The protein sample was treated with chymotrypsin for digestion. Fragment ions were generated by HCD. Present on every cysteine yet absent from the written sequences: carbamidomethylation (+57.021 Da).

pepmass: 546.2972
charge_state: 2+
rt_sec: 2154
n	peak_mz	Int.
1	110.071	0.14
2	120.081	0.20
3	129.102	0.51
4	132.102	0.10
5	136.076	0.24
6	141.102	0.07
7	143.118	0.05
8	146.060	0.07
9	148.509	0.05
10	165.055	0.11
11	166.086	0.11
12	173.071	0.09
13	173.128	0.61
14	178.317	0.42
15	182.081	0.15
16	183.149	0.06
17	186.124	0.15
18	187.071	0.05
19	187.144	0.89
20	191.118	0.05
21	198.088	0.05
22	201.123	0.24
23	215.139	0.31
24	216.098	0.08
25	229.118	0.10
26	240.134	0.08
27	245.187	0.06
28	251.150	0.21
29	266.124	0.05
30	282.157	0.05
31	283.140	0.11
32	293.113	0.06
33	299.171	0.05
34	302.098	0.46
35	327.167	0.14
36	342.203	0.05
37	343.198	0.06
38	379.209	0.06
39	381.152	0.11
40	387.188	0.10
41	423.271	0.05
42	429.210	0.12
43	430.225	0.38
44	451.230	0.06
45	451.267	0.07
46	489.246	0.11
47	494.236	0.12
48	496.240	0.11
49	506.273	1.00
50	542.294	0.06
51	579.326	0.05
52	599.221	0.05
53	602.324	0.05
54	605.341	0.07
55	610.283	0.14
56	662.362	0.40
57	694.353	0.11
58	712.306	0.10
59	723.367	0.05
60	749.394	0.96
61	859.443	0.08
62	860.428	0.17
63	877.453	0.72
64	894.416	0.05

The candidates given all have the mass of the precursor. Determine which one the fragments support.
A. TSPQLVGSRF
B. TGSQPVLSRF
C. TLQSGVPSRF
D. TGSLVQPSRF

C
Match counts for b and y ions: 1 for A, 1 for B, 9 for C and 2 for D.

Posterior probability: 0.99
Interpreted peaks:
120.08 immonium F
166.09 y1
187.14 a2
198.09 internal QS-18
215.14 b2
216.10 internal QS
343.20 b3
430.23 b4
489.25 y4-17
506.27 y4
605.34 y5
662.36 y6
749.39 y7
859.44 y8-18
860.43 y8-17
877.45 y8